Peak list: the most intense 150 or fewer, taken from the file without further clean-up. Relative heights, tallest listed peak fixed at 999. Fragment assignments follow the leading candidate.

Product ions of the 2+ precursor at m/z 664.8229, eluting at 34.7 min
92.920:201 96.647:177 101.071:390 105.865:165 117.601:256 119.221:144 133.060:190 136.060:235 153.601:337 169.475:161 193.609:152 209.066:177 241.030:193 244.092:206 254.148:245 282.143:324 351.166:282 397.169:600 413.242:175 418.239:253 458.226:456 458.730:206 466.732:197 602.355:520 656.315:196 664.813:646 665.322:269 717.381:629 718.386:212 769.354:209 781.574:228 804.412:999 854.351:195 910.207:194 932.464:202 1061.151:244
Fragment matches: [(418.239, "y3 +RDK"), (602.355, "y5 +AI"), (717.381, "y6 +D"), (804.412, "y7 +S"), (932.464, "y8 +Q"), (466.732, "y8^2+"), (282.143, "b3 +(pyro)-QGL"), (397.169, "b4 +D"), (458.226, "y8-NH3^2+"), (254.148, "a3"), (656.315, "precursor-NH3^2+"), (244.092, "int DQ"), (101.071, "imm. Q"), (458.730, "y8-NH3^2+ isotope"), (718.386, "y6 isotope")]
Best hit: (pyro)-QGLDQSDAIRDK
Reliability: 99%
Modifications: cyclisation to pyroglutamate on the N-terminus
Molecular formula: C54H89N17O22
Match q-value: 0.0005
Protein: peptidylprolyl isomerase (NITMOv2_4628, A0A0K2GJH1)

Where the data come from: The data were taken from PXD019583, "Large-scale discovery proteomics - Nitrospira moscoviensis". The sample was taken from Nitrospira moscoviensis. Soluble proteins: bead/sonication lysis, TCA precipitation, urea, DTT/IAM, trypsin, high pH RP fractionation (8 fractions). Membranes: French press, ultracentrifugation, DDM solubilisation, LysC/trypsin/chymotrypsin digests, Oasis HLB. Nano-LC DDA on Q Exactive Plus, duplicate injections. Recorded for this sample: run type: fraction series; strain: M-1; genome: NZ_CP011801.1; material: cells; medium: NOB mineral salts medium with nitrite; setting: membrane bioreactor, steady state; extract: soluble protein fraction, high pH reversed-phase fractionated; fraction: high pH fraction 1. The digestion used trypsin.